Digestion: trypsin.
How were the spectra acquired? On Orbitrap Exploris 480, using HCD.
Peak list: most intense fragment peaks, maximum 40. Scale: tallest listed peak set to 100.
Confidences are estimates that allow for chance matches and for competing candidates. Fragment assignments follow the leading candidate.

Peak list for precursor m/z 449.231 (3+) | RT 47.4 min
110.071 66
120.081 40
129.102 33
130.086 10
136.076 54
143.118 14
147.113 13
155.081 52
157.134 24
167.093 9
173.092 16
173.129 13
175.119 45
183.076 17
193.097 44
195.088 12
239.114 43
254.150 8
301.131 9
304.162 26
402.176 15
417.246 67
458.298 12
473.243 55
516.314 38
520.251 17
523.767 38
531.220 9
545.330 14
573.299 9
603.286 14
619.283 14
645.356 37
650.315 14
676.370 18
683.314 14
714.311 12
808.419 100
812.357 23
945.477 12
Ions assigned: y1 +R at 175.119, y2 +E at 304.162, y3 +L at 417.246, y4 +V at 516.314, y5 +E at 645.356, y6 +Y at 808.419, y7 +H at 945.477, y7^2 at 473.243, y8^2 +T at 523.767, y9^2 +V at 573.299, b2-H2O at 183.076, b5-H2O at 520.251, b6-H2O at 683.314, b7-H2O at 812.357, a2 at 173.092, TH internal at 239.114, HY internal at 301.131, THY internal at 402.176, THYE internal at 531.220, H immonium at 110.071, Y immonium at 136.076
Sequence: EAVTHYEVLER (almost certain)
Modifications: none; Elemental formula: C59H92N16O20; Matched intensity: 66%; Backbone bonds with an ion: 9 of 10; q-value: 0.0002